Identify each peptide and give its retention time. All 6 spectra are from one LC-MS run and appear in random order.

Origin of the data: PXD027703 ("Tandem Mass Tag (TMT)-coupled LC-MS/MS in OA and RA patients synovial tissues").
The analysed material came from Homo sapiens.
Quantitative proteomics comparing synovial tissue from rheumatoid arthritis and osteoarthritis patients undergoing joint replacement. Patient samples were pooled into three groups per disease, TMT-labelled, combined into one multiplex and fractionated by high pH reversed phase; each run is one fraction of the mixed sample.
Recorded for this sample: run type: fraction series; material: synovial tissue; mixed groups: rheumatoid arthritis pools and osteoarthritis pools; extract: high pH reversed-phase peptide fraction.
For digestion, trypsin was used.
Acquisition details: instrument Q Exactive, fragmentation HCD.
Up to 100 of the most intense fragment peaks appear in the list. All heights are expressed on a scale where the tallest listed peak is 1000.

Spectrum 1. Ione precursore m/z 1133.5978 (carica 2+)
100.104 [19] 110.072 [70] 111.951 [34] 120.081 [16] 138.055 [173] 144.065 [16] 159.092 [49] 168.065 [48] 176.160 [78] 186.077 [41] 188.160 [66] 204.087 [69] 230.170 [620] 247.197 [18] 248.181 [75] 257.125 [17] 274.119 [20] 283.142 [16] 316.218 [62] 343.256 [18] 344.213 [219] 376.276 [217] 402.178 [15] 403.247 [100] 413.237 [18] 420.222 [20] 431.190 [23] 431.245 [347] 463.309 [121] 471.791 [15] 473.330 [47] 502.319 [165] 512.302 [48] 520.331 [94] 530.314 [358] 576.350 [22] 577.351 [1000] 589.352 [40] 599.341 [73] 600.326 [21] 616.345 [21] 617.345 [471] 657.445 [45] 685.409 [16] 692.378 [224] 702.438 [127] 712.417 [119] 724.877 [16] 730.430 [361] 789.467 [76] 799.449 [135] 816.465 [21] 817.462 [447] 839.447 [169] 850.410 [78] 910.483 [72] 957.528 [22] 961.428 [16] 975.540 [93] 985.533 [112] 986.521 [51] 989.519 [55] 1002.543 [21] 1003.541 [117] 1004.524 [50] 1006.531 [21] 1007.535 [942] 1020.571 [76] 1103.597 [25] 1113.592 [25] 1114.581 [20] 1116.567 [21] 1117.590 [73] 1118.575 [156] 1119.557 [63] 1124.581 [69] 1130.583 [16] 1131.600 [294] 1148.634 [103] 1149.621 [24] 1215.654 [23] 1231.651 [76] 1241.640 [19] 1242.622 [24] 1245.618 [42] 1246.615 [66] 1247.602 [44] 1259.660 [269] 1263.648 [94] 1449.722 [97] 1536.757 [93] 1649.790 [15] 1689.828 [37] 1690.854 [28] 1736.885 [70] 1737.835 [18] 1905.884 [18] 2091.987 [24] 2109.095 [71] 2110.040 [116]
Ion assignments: 376.28 -> y1 +K[+229.1629]; 463.31 -> y2 +S; 520.33 -> y3 +G; 577.35 -> y4 +G; 692.38 -> y5 +D; 839.45 -> y6 +F; 910.48 -> y7 +A; 1007.54 -> y8 +P; 1263.65 -> y10 +QQ; 1449.72 -> y11 +W; 1536.76 -> y12 +S; 1736.89 -> y14 +SL; 344.21 -> b1 +[+229.1629]-N; 431.25 -> b2 +S; 530.31 -> b3 +V; 617.35 -> b4 +S; 730.43 -> b5 +L; 817.46 -> b6 +S; 1003.54 -> b7 +W; 1131.60 -> b8 +Q; 1259.66 -> b9 +Q; 989.52 -> y8-H2O; 1117.59 -> y9-H2O; 1118.58 -> y9-NH3; 1246.62 -> y10-NH3; 413.24 -> b2-H2O; 512.30 -> b3-H2O; 599.34 -> b4-H2O; 712.42 -> b5-H2O; 799.45 -> b6-H2O; 985.53 -> b7-H2O; 986.52 -> b7-NH3; 1113.59 -> b8-H2O; 1114.58 -> b8-NH3; 1241.64 -> b9-H2O; 1242.62 -> b9-NH3; 316.22 -> a1; 403.25 -> a2; 502.32 -> a3; 589.35 -> a4; 702.44 -> a5; 789.47 -> a6; 975.54 -> a7; 1103.60 -> a8; 257.13 -> int. QQ; 274.12 -> int. SW; 402.18 -> int. SWQ; 431.19 -> int. PAFD; 120.08 -> Imm-F; 159.09 -> Imm-W; 230.17 -> cleaved tag
Possible identities: {"[+229.1629]-NSVSLSWQQPAFDGGSK[+229.1629]": "firm"}
tR = 37.5 min

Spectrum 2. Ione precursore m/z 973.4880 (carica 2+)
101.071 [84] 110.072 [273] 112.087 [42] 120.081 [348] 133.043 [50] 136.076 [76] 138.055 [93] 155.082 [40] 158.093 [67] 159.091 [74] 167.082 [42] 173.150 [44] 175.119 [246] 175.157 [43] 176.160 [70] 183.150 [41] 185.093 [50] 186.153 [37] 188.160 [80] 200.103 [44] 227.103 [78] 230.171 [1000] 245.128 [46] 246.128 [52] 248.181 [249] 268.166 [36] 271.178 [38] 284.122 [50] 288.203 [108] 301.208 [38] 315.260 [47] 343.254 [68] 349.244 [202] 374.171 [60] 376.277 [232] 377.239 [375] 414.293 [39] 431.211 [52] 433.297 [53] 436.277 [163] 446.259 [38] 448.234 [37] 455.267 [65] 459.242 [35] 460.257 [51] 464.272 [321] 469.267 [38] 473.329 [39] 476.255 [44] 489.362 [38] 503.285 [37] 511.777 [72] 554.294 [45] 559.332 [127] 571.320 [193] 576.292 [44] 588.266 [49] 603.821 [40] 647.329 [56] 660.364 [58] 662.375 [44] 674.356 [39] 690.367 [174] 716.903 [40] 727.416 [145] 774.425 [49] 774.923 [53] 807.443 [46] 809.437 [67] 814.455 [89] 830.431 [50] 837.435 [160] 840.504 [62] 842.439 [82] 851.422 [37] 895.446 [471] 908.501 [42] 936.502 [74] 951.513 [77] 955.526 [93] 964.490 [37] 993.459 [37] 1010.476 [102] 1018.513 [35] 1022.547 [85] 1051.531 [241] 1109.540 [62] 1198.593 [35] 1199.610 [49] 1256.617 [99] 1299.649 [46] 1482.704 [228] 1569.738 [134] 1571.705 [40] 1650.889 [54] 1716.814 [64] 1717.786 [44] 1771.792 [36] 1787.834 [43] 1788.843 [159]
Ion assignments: 175.12 -> y1 +R; 288.20 -> y2 +L; 448.23 -> y3 +C[+57.0215]; 576.29 -> y4 +Q; 647.33 -> y5 +A; 895.45 -> y7 +FT; 1010.48 -> y8 +D; 1109.54 -> y9 +V; 1256.62 -> y10 +F; 1482.70 -> y12 +PE; 1569.74 -> y13 +S; 377.24 -> b1 +[+229.1629]-F; 464.27 -> b2 +S; 690.37 -> b4 +PE; 837.44 -> b5 +F; 936.50 -> b6 +V; 1051.53 -> b7 +D; 1198.59 -> b8 +F; 1299.65 -> b9 +T; 158.09 -> y1-NH3; 271.18 -> y2-NH3; 431.21 -> y3-NH3; 446.26 -> b2-H2O; 349.24 -> a1; 436.28 -> a2; 662.38 -> a4; 809.44 -> a5; 964.49 -> p-H2O++; 167.08 -> int. SP-H2O; 185.09 -> int. SP; 200.10 -> int. AQ; 227.10 -> int. PE; 374.17 -> int. PEF; 588.27 -> int. PEFVD; 101.07 -> Imm-Q; 112.09 -> Imm-R-NH3; 120.08 -> Imm-F; 133.04 -> Imm-C(cam); 230.17 -> cleaved tag
Possible identities: {"[+229.1629]-FSPEFVDFTAQC[+57.0215]LR": "firm"}
tR = 50.0 min

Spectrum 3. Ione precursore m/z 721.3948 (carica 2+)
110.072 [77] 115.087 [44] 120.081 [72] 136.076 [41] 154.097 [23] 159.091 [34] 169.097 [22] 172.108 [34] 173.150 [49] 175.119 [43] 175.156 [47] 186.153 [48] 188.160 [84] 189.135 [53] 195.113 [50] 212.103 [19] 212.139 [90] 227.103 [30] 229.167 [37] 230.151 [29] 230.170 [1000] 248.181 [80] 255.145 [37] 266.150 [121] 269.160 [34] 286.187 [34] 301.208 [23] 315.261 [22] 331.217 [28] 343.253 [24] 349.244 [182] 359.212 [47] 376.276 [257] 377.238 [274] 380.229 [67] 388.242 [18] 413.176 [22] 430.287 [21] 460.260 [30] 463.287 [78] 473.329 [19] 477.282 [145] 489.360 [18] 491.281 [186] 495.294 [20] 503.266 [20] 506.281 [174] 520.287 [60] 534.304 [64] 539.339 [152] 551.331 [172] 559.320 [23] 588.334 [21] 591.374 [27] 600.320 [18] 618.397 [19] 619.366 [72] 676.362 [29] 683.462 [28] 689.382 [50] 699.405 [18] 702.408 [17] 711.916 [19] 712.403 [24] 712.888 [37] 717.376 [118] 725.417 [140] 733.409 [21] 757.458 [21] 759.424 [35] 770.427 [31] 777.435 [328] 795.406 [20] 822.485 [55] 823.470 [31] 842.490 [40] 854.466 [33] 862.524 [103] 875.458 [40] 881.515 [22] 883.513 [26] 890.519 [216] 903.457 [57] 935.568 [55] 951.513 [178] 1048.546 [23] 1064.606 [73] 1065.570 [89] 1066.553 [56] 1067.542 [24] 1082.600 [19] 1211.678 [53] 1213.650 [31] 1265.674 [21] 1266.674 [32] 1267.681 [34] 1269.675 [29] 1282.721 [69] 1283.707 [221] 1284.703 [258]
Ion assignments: 376.28 -> y1 +K[+229.1629]; 539.34 -> y2 +Y; 725.42 -> y3 +W; 854.47 -> y4 +E; 951.51 -> y5 +P; 377.24 -> b1 +[+229.1629]-F; 491.28 -> b2 +N; 588.33 -> b3 +P; 717.38 -> b4 +E; 903.46 -> b5 +W; 349.24 -> a1; 463.29 -> a2; 689.38 -> a4; 875.46 -> a5; 712.89 -> p-NH3++; 120.08 -> Imm-F; 136.08 -> Imm-Y; 159.09 -> Imm-W; 230.17 -> cleaved tag
Possible identities: {"[+229.1629]-FNPEWYK[+229.1629]": "good"}
tR = 39.1 min

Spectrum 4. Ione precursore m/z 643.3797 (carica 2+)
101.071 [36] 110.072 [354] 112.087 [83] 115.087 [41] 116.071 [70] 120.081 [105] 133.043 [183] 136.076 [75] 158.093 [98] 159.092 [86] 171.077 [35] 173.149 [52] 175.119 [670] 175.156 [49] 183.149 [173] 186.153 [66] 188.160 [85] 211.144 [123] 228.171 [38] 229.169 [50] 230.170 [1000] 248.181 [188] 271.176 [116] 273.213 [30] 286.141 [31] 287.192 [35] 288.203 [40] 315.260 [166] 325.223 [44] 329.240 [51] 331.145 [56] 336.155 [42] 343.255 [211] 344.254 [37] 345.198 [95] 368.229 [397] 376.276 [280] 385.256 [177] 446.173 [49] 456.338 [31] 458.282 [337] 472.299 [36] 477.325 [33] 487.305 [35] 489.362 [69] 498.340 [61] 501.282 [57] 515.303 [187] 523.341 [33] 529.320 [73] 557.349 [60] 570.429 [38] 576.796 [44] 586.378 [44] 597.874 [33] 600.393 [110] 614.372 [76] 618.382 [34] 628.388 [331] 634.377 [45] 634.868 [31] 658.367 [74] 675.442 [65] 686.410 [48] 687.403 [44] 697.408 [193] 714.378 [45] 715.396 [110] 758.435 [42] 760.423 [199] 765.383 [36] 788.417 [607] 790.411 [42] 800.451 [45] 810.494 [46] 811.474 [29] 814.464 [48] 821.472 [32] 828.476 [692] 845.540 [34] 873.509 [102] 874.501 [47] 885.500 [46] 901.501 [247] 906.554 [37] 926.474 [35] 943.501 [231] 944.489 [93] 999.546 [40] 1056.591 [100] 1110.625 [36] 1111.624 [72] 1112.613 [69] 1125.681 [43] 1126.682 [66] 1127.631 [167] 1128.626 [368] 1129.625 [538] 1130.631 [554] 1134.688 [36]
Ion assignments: 175.12 -> y1 +R; 288.20 -> y2 +L; 385.26 -> y3 +P; 498.34 -> y4 +I; 658.37 -> y5 +C[+57.0215]; 828.48 -> y7 +GL; 943.50 -> y8 +D; 343.26 -> b1 +[+229.1629]-L; 458.28 -> b2 +D; 515.30 -> b3 +G; 628.39 -> b4 +L; 788.42 -> b5 +C[+57.0215]; 901.50 -> b6 +I; 158.09 -> y1-NH3; 271.18 -> y2-NH3; 368.23 -> y3-NH3; 926.47 -> y8-NH3; 315.26 -> a1; 487.31 -> a3; 600.39 -> a4; 760.42 -> a5; 873.51 -> a6; 634.38 -> p-H2O++; 634.87 -> p-NH3++; 286.14 -> int. DGL; 331.15 -> int. GLC[+57.0215]; 446.17 -> int. DGLC[+57.0215]; 112.09 -> Imm-R-NH3; 133.04 -> Imm-C(cam); 230.17 -> cleaved tag
Possible identities: {"[+229.1629]-LDGLC[+57.0215]IPLR": "firm"}
tR = 42.2 min

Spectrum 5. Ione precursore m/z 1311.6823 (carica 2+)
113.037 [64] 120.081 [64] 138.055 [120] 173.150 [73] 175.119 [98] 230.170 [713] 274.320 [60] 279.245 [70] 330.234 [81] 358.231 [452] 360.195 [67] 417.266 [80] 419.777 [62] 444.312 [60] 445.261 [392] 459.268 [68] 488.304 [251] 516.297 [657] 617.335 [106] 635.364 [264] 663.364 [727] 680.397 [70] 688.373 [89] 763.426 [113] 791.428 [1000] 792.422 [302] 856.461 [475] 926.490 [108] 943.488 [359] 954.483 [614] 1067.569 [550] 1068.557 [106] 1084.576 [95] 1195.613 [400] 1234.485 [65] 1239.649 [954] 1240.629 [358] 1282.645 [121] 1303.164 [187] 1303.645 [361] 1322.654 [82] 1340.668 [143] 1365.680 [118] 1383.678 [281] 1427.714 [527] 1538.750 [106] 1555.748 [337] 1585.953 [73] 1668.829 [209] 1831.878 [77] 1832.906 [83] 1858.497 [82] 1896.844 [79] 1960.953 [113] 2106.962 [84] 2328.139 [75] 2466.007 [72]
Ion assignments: 175.12 -> y1 +R; 360.20 -> y3 +QG; 459.27 -> y4 +V; 617.34 -> y6 +GT; 688.37 -> y7 +A; 856.46 -> y9 +PA; 943.49 -> y10 +S; 1239.65 -> y13 +PAQ; 1340.67 -> y14 +T; 1427.71 -> y15 +S; 358.23 -> b1 +[+229.1629]-Q; 445.26 -> b2 +S; 516.30 -> b3 +A; 663.36 -> b4 +F; 791.43 -> b5 +Q; 954.48 -> b6 +Y; 1067.57 -> b7 +L; 1195.61 -> b8 +Q; 1282.65 -> b9 +S; 1538.75 -> y16-NH3; 1365.68 -> b10-H2O; 330.23 -> a1; 417.27 -> a2; 488.30 -> a3; 763.43 -> a5; 926.49 -> a6; 1303.16 -> p-NH3++; 120.08 -> Imm-F; 230.17 -> cleaved tag
Possible identities: {"[+229.1629]-QSAFQYLQSTPAQSPAAGTVQGR": "firm"}
tR = 34.3 min

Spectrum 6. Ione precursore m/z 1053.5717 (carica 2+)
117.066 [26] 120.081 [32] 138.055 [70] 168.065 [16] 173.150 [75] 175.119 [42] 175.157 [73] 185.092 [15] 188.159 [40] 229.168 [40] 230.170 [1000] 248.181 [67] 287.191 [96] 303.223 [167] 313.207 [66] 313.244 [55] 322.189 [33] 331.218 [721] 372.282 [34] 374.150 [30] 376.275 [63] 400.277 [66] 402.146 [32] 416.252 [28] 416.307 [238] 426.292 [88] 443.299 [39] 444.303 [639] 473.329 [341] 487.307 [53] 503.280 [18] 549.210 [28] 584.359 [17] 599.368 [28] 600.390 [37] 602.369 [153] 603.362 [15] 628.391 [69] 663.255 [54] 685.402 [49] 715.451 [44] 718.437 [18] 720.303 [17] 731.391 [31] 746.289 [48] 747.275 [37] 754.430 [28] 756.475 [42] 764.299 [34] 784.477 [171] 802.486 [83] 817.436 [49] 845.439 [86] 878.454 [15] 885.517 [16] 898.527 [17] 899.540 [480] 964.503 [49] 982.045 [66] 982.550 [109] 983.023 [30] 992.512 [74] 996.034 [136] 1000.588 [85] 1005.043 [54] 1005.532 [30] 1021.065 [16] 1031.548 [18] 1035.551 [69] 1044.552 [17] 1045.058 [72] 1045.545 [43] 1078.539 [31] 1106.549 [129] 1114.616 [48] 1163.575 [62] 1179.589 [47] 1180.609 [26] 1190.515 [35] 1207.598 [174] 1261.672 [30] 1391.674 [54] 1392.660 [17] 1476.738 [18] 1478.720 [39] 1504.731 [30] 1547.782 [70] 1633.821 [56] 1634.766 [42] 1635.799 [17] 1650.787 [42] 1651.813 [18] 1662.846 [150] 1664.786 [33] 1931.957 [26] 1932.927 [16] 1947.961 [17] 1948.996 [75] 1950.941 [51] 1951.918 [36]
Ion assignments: 473.33 -> y2 +K[+229.1629]P; 602.37 -> y3 +E; 715.45 -> y4 +I; 802.49 -> y5 +S; 899.54 -> y6 +P; 1000.59 -> y7 +T; 1114.62 -> y8 +N; 1662.85 -> y13; 331.22 -> b1 +[+229.1629]-T; 444.30 -> b2 +L; 628.39 -> b4 +PS; 685.40 -> b5 +G; 845.44 -> b6 +C[+57.0215]; 992.51 -> b7 +F; 1106.55 -> b8 +N; 1207.60 -> b9 +T; 1391.67 -> b11 +PS; 1633.82 -> b13 +IE; 996.03 -> b14++ +K[+229.1629]; 584.36 -> y3-H2O; 784.48 -> y5-H2O; 1547.78 -> y12-H2O; 426.29 -> b2-H2O; 303.22 -> a1; 416.31 -> a2; 600.39 -> a4; 1044.55 -> p-H2O++; 1045.06 -> p-NH3++; 185.09 -> int. PS; 402.15 -> int. PSGC[+57.0215]; 487.31 -> int. EK[+229.1629]; 549.21 -> int. PSGC[+57.0215]F; 663.26 -> int. PSGC[+57.0215]FN; 120.08 -> Imm-F; 230.17 -> cleaved tag
Possible identities: {"[+229.1629]-TLPSGC[+57.0215]FNTPSIEK[+229.1629]P": "firm"}
tR = 36.1 min